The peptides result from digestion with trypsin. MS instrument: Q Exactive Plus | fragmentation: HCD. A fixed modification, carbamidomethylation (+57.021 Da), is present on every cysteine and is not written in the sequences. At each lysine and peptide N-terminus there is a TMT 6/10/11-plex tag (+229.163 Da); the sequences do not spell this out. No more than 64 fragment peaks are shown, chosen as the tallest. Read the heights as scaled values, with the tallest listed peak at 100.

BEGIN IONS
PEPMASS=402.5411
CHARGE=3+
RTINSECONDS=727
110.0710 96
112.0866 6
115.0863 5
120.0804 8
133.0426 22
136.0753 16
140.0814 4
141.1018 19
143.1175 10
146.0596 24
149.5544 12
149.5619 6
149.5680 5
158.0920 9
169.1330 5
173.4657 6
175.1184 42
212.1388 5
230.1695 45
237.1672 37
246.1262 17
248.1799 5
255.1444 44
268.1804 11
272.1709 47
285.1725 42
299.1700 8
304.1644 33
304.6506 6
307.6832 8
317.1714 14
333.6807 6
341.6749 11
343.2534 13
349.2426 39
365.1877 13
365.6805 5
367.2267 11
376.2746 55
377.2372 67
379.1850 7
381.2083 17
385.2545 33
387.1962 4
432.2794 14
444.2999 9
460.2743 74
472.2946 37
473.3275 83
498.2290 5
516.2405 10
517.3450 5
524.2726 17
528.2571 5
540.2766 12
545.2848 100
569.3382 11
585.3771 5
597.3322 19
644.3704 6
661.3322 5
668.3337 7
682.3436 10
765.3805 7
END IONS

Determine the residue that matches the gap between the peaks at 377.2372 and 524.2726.
The residue mass of methionine (M) with oxidation is 147.0354, which matches the gap of 147.0354.

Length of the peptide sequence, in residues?
Residue count: 7.

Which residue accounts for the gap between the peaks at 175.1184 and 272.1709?
The observed gap, 97.0525, agrees with the residue mass of proline (P), 97.0528.

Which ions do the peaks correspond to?
175.1184 is y1 +R, 272.1709 is y2 +P, 385.2545 is y3 +L, 545.2848 is y4 +C, 682.3436 is y5 +H, 341.6749 is y5++, 377.2372 is b1 +F, 524.2726 is b2 +M(+15.99), 661.3322 is b3 +H, 158.0920 is y1-NH3, 255.1444 is y2-NH3, 528.2571 is y4-NH3, 765.3805 is y6-CH4SO, 460.2743 is b2-CH4SO, 597.3322 is b3-CH4SO, 349.2426 is a1, 381.2083 is prec-CH4SO+++, 110.0710 is immonium H, 112.0866 is immonium R-NH3, 120.0804 is immonium F, 133.0426 is immonium C(cam), 230.1695 is tag ion

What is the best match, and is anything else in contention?
FM(+15.99)HCLPR
Est. probability: 99%
Other candidates: nothing close

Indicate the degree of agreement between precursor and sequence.
The theoretical m/z is 402.5422, which gives an error of -2.8 ppm.

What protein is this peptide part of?
Ornithine carbamoyltransferase, mitochondrial (CTHT_0008700, G0S045, Chaetomium thermophilum), residues 312 to 318.

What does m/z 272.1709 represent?
m/z 272.1709 is labelled y2, which refers to the last 2 residues (PR), charge 1+.

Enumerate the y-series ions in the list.
y1, y2, y3, y4 and y5.